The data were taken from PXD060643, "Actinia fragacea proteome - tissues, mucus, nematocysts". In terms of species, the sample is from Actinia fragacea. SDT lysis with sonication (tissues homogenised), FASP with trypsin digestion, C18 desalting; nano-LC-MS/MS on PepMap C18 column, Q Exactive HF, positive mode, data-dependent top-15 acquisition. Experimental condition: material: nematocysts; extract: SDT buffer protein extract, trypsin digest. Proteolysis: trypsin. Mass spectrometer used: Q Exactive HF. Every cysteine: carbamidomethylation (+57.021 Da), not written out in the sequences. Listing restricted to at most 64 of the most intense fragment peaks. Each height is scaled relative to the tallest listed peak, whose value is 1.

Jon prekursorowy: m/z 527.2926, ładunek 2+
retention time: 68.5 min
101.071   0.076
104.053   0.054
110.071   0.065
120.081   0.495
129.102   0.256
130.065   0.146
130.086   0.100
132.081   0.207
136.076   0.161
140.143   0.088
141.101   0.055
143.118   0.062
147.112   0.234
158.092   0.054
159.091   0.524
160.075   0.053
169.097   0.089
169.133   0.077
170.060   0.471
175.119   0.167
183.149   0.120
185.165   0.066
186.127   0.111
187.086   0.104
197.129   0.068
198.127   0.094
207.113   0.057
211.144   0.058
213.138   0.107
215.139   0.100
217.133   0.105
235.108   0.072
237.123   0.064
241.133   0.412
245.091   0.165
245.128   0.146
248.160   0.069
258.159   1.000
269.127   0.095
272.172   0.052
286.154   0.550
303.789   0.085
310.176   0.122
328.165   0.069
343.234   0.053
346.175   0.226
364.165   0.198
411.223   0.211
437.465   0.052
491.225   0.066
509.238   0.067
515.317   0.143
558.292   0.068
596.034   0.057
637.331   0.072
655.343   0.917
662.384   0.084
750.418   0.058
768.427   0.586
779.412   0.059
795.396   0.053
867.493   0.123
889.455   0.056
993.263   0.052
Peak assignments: 147.112 is y1 +K, 310.176 is y2 +Y, 411.223 is y3 +T, 558.292 is y4 +F, 655.343 is y5 +P, 768.427 is y6 +I, 867.493 is y7 +V, 286.154 is b2 +WV, 129.102 is y1-H2O, 130.086 is y1-NH3, 637.331 is y5-H2O, 750.418 is y6-H2O, 889.455 is b7-H2O, 258.159 is a2, 183.149 is internal-IP-CO, 211.144 is internal-IP, 217.133 is internal-PF-CO, 245.128 is internal-PF, 328.165 is internal-PFT-H2O, 346.175 is internal-PFT, 509.238 is internal-PFTY, 120.081 is immonium F, 136.076 is immonium Y, 159.091 is immonium W
Rank 1: WVIPFTYK (prob. 0.99)
Modified residues: none
Theoretical neutral mass: 1052.5695 Da
Error: +1.1 ppm
Intensity explained: 60%
Backbone bonds with an ion: 7 of 7
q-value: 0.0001
Protein match: Aminopeptidase (LOC116295370, A0A6P8I2F1)
Measured neutral mass: 1052.571 Da